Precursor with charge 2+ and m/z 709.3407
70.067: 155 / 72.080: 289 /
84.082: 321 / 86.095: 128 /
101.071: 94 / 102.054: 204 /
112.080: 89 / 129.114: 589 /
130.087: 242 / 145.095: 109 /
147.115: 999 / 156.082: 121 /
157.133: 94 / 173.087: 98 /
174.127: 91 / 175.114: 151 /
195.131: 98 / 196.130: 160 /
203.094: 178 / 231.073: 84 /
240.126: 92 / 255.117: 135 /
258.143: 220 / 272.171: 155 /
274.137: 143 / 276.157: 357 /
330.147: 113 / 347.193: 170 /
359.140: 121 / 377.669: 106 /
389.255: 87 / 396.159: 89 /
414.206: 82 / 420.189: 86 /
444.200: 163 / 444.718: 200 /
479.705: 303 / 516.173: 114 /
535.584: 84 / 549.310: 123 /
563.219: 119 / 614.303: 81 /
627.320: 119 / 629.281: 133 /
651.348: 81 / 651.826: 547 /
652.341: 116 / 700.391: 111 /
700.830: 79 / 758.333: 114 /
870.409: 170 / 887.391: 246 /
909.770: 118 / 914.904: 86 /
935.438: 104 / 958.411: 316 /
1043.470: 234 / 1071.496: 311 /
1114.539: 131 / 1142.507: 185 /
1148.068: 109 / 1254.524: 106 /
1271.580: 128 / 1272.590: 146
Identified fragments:
Imm-K-NH3: 84.082
Imm-L/I: 86.095
Imm-E: 102.054
Imm-R: 129.114
y1-NH3+: 130.087
y1+: 147.115
b2-NH3+: 255.117
y2-H2O+: 258.143
y2+: 276.157
y3+: 347.193
b7++: 444.200
b8++: 479.705
b5+: 629.281
y11++: 651.826
precursor-NH3++: 700.830
b6+: 758.333
b7+: 887.391
b8+: 958.411
b9+: 1071.496
a10+: 1114.539
b10+: 1142.507
b11-NH3+: 1254.524
b11+: 1271.580
b11+ iso1: 1272.590
Rank 1: DREDLEEALAEK
Chance of being right: 99%
Mods: none
Molecular formula: C58H96N16O25
Precursor mass error: -4.5 ppm
Cleavages seen: 8 of 11
Protein's organism: Apis mellifera
Observed mass: 1416.667 Da
Order not fixed by the main ion series: R2-L5

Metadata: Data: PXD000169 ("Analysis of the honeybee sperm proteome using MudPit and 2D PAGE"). Source species: Apis mellifera. The peptides result from digestion with trypsin.